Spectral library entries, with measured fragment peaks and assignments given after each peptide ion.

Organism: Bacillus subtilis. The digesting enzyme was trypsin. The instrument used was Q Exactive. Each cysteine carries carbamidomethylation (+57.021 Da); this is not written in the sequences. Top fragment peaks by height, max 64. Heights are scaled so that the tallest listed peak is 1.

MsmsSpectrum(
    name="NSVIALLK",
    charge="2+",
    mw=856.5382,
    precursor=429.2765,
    moz=np.array([101.06, 109.07, 115.05, 120.08, 123.08, 129.07, 129.10, 130.09, 133.09, 139.07, 147.10, 147.11, 149.04, 153.09, 156.08, 157.06, 157.13, 159.11, 167.04, 167.05, 169.09, 169.10, 174.09, 184.07, 185.13, 185.17, 202.08, 208.95, 215.14, 225.04, 237.09, 239.10, 242.18, 255.14, 256.13, 260.20, 265.13, 283.14, 284.12, 284.20, 298.21, 301.15, 310.18, 318.92, 324.98, 341.02, 343.00, 359.03, 371.05, 373.28, 381.21, 383.30, 397.28, 397.75, 411.29, 411.85, 420.27, 444.32, 445.31, 468.24, 557.40, 656.47, 743.50, 753.48]),
    relInt=np.array([0.03, 0.03, 0.02, 0.03, 0.03, 0.03, 0.08, 0.05, 0.03, 0.01, 0.01, 0.09, 0.03, 0.01, 0.03, 0.06, 0.01, 0.03, 0.01, 0.20, 0.08, 0.01, 0.17, 0.05, 0.04, 0.01, 0.08, 0.25, 0.01, 0.02, 0.01, 0.07, 0.01, 0.03, 0.03, 0.09, 0.01, 0.05, 0.01, 0.05, 0.08, 0.03, 0.04, 0.04, 0.01, 0.07, 0.02, 1.00, 0.01, 0.06, 0.02, 0.01, 0.03, 0.03, 0.01, 0.01, 0.01, 0.15, 0.03, 0.01, 0.30, 0.13, 0.05, 0.06]),
    ann=["", "", "", "", "", "", "y1-H2O", "y1-NH3", "", "", "", "y1", "", "", "", "", "", "", "", "", "", "", "a2", "b2-H2O", "", "", "b2", "", "", "", "", "", "y2-H2O", "", "", "y2", "", "b3-H2O", "b3-NH3", "int(VIA)", "int(IAL)", "b3", "", "", "", "", "", "", "", "y3", "", "", "int(VIAL)", "", "", "", "prec-H2O(2+)", "y4", "", "b5-NH3", "y5", "y6", "y7", ""]
)
Conf.: secure